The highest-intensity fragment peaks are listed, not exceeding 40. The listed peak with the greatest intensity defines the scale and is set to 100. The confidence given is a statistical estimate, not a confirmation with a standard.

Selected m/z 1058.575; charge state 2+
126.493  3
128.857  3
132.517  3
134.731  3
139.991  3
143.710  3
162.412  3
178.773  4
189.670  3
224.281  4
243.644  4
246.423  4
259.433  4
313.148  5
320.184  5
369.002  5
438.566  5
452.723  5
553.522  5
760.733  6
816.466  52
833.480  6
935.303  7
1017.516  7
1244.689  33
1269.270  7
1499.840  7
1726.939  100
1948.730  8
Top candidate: EFIPQSGISVEIPINGIFR
Confidence: 60%
Also possible: anything else 40%
Neutral mass: 2115.135 Da
Peak assignments:
mz,ion
313.148,int. PQS
816.466,y(7)+
1244.689,y(11)+
1726.939,y(16)+

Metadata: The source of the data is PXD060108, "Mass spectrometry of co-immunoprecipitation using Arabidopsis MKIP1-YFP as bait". The sample was sourced from Arabidopsis thaliana. Soluble leaf proteins immunoprecipitated with anti-YFP µMACS beads; TCA precipitation, microwave trypsin digestion, optional Phoenix cleanup; nanoAcquity C18 90-min gradient, Q Exactive DDA top12 HCD; MaxQuant. Experimental condition: strain: Col-0; extract: anti-YFP co-immunoprecipitate. Digestion of the proteins employed trypsin. Data were collected on Q Exactive. Fragments with a clear isotope pattern were recalculated as singly charged ions.